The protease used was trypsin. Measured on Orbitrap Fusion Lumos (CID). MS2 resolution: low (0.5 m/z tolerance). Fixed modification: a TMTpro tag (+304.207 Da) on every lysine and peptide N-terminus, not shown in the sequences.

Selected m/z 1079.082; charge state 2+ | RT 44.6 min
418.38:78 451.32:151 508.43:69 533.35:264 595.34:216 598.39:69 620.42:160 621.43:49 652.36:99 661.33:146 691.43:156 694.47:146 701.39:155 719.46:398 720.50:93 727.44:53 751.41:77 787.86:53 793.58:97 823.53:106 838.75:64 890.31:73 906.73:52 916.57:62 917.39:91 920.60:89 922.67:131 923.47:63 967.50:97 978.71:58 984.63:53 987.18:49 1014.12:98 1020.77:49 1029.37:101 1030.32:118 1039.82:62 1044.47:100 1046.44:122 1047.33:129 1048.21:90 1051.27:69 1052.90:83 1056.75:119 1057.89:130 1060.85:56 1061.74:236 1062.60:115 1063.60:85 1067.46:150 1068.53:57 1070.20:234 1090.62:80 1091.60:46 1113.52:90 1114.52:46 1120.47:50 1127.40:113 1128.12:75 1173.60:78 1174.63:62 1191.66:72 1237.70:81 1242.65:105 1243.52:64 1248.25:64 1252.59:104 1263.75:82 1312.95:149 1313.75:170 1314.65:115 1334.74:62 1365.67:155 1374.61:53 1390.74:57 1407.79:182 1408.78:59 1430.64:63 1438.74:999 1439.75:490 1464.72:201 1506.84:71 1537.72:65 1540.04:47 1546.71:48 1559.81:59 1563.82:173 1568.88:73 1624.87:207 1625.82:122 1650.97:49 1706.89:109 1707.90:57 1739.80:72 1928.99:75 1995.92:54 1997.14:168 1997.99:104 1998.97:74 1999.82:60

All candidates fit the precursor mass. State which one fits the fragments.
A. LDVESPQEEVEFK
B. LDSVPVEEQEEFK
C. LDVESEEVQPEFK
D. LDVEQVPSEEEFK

Choose B, LDSVPVEEQEEFK.

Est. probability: 0.99
Fragment matches: y9 = 1438.74 | y9 isotope = 1439.75 | b4 = 719.46 | b2 = 533.35 | parent-H2O 2+ = 1070.20 | y11 = 1624.87 | b3 = 620.42 | a4 = 691.43 | b4-H2O = 701.39 | y1 = 451.32 | y11 isotope = 1625.82 | b12 = 1706.89 | y7 = 1242.65 | b7 = 1044.47 | y5-NH3 = 967.50 | b4 isotope = 720.50 | y6 = 1113.52 | b1 = 418.38 | b8 = 1173.60 | y12 = 1739.80 | y2 = 598.39 | y10 = 1537.72 | y7 isotope = 1243.52 | b10 = 1430.64 | b8 isotope = 1174.63 | b11 = 1559.81 | b12 isotope = 1707.90 | y5 = 984.63 | y3 = 727.44 | b3 isotope = 621.43 | y6 isotope = 1114.52